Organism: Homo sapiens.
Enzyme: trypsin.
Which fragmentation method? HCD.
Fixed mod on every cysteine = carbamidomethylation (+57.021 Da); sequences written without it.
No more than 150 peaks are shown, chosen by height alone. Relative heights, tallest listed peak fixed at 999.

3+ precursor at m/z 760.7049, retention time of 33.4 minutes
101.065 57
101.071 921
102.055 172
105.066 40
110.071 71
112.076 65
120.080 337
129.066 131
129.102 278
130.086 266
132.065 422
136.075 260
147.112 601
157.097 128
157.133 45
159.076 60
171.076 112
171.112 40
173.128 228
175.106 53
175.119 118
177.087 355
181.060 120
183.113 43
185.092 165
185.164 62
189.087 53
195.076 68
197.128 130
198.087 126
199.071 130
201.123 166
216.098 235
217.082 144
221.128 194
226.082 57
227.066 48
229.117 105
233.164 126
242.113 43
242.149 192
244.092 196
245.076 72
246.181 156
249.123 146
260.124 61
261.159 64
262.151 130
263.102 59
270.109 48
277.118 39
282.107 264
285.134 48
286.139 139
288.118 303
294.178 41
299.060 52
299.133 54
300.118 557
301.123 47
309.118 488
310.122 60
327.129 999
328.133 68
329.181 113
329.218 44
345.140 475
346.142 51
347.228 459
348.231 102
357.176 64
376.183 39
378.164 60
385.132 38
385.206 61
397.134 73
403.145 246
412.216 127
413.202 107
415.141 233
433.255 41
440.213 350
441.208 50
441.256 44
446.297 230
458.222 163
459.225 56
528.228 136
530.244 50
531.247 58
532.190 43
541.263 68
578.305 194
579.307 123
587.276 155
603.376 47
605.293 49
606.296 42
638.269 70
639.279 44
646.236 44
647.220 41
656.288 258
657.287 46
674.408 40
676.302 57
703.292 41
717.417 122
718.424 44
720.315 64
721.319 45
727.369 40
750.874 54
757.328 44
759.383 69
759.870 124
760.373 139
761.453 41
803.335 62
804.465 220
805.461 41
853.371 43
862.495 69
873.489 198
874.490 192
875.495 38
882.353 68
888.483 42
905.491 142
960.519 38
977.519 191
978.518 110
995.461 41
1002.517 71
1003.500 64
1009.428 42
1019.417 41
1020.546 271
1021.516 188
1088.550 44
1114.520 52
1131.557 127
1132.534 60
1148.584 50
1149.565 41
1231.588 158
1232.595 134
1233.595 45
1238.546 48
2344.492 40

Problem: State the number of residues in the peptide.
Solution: 20 residues in total.

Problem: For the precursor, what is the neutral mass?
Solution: A neutral mass of 2279.093 Da follows from (m/z − 1.00728) × 3.

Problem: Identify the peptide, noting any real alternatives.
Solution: ESQLFDPSDLQDTSNR(cit)VTVK - 90% or ESQLFDPSDLQDTSN(deam)RVTVK - 5%
Positional isomers that this scan does not fully resolve.

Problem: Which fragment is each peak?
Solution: immonium Q at 101.071; a1+ at 102.055; immonium F at 120.080; y1-H2O+ at 129.102; y1-NH3+ at 130.086; y1+ at 147.112; a2+ at 189.087; b2-H2O+ at 199.071; b2+ at 217.082; y2+ at 246.181; internal DPS-H2O at 282.107; internal DPS at 300.118; internal DPS iso1 at 301.123; b3-H2O+ at 327.129; b3-H2O+ iso1 at 328.133; internal SQL at 329.181; y3-H2O+ at 329.218; b3+ at 345.140; b3+ iso1 at 346.142; y3+ at 347.228; y3+ iso1 at 348.231; internal DLQ at 357.176; internal LFD at 376.183; internal PSDL at 413.202; b4-H2O+ at 440.213; y4+ at 446.297; b4+ at 458.222; b4+ iso1 at 459.225; internal PSDLQ at 541.263; b5-H2O+ at 587.276; y5+ at 603.376; b5+ at 605.293; internal PSDLQD at 656.288; internal PSDLQD iso1 at 657.287; b6-NH3+ at 703.292; y6+ at 717.417; y6+ iso1 at 718.424; b6+ at 720.315; b6+ iso1 at 721.319; y7+ at 804.465; y8-NH3+ at 888.483; y8+ at 905.491; y9-H2O+ at 1002.517; y9-NH3+ at 1003.500; b9+ at 1019.417; y9+ at 1020.546; b10-H2O+ at 1114.520; y10-NH3+ at 1131.557; b10+ at 1132.534; y10+ at 1148.584

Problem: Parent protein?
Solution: LIM and calponin homology domains-containing protein 1 (LIMCH1, Q9UPQ0), residues 96 to 115.

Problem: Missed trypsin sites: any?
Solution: The peptide contains none.

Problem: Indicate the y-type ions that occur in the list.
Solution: y1, y2, y3, y4, y5, y6, y7, y8, y9 and y10.